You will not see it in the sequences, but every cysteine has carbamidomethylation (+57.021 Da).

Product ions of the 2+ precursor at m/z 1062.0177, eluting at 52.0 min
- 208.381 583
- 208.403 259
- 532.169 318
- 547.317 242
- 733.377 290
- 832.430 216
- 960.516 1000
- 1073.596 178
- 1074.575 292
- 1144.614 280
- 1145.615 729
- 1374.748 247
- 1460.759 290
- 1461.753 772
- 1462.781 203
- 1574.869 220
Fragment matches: {"y10": 960.52, "b5-H2O": 532.17, "y15": 1460.76, "y7": 733.38, "y12": 1144.61, "y5": 547.32, "y11": 1073.60}
Assignment: ESGEM[Oxidation]ISTQALGAVADSSVVR
Est. probability: 90%
Next best: nothing close
PTMs: oxidation on M5 | Elemental formula: C86H147N25O35S | Theoretical neutral mass: 2122.0212 Da | Precursor mass error: -0.2 ppm | Share of listed intensity explained: 42% | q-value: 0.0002 | From protein: YCII-related domain-containing protein (RAM_35290, A0A9R0P3I4) | Position in protein: 38-58 | Taxon: Amycolatopsis mediterranei | Measured neutral mass: 2122.021 Da

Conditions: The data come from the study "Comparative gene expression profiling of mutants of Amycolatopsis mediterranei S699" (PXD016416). The biological source of the sample is Amycolatopsis mediterranei S699. Protein cleavage by trypsin. The spectra were recorded on Q Exactive.